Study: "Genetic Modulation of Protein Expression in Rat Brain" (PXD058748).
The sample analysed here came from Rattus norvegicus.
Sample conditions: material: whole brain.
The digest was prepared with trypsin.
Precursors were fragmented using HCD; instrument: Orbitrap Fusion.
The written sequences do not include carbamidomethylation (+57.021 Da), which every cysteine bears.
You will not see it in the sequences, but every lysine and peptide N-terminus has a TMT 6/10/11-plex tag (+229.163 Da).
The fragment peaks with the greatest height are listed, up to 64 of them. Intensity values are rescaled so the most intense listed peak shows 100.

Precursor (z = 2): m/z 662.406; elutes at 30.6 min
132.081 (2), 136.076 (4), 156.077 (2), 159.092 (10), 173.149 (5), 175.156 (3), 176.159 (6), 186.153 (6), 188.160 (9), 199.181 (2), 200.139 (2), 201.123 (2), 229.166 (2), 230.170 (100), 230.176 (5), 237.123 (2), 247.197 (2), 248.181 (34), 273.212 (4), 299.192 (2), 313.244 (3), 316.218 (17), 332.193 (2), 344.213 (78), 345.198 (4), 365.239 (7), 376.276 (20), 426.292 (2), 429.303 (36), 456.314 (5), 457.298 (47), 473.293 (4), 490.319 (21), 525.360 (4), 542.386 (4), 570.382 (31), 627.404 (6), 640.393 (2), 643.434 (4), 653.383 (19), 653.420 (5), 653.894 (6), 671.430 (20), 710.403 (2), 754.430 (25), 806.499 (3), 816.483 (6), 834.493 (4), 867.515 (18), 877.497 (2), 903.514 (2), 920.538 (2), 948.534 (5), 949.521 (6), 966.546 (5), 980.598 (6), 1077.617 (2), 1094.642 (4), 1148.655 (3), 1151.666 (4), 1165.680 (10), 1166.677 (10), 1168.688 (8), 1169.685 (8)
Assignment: NILTYNK (confidence 99%)
PTMs: only the fixed ones | Chemical formula: C55[13C]8H104N12[15N]2O16 | Explained intensity: 71% | Measured neutral mass: 1322.797 Da | Residues whose order the peaks leave open: none
Labelled peaks:
136.076: immonium Y
230.170: whole tag
316.218: a1
344.213: b1
376.276: y1
429.303: a2
457.298: b2
473.293: y2-NH3
490.319: y2
542.386: a3
570.382: b3
643.434: a4
653.383: y3
653.420: b4-H2O
653.894: parent-NH3++
671.430: b4
754.430: y4
806.499: a5
816.483: b5-H2O
834.493: b5
867.515: y5
920.538: a6
948.534: b6
980.598: y6